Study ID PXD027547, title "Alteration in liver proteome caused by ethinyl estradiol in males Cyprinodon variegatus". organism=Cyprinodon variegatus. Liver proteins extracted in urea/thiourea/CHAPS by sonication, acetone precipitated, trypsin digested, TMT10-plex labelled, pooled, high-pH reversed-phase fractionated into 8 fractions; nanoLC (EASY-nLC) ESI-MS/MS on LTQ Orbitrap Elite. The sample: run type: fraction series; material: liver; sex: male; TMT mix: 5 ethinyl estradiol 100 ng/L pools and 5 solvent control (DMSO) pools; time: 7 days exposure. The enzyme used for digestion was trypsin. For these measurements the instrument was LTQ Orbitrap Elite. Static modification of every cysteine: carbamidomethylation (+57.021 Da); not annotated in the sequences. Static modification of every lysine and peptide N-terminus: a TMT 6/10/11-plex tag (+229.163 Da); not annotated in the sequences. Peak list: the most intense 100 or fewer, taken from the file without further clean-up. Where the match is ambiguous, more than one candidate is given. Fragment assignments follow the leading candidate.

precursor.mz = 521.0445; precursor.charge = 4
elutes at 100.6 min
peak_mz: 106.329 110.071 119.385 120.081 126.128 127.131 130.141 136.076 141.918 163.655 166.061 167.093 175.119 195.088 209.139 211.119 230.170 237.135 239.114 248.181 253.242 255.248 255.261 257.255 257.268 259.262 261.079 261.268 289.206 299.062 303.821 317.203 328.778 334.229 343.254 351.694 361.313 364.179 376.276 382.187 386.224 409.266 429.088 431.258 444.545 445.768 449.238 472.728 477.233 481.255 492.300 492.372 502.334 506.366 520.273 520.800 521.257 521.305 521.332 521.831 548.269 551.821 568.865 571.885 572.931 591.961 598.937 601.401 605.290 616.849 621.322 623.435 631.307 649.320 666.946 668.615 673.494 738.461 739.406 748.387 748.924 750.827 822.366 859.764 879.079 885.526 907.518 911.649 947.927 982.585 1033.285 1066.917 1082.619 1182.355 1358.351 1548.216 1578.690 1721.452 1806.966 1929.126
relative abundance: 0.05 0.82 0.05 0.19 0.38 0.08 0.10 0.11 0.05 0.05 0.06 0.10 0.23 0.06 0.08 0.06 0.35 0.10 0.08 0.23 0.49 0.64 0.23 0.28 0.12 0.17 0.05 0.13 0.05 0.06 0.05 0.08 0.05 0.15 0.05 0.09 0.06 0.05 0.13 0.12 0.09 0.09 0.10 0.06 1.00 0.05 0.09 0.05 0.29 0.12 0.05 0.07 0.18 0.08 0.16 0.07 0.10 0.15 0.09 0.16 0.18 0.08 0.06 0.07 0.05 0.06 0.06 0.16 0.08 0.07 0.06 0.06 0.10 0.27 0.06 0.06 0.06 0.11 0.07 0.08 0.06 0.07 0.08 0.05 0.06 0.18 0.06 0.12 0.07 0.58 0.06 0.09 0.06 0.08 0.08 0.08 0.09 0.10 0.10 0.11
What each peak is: 175.119 [y1 +R], 502.334 [y4 +ITL], 601.401 [y5 +V], 738.461 [y6 +H], 885.526 [y7 +F], 982.585 [y8 +P], 317.203 [b1 +S], 477.233 [b2 +C], 548.269 [b3 +A], 649.320 [b4 +T], 748.387 [b5 +V], 551.821 [y9-NH3++], 631.307 [b4-H2O], 289.206 [a1], 449.238 [a2], 621.322 [a4], 382.187 [internal-HPF], 481.255 [internal-PFHV], 110.071 [imm(H)], 120.081 [imm(F)], 230.170 [tag ion], 126.128 [tag reporter], 127.131 [tag reporter], 130.141 [tag reporter]
Candidates, best first:
  SCATVITHPFHVITLR - 99%
Modified residues: only the fixed ones
Theoretical neutral mass: 2080.1455 Da
Mass error: +1.6 ppm
Matched intensity: 37%
Bonds covered: 11 of 15
Measured neutral mass: 2080.149 Da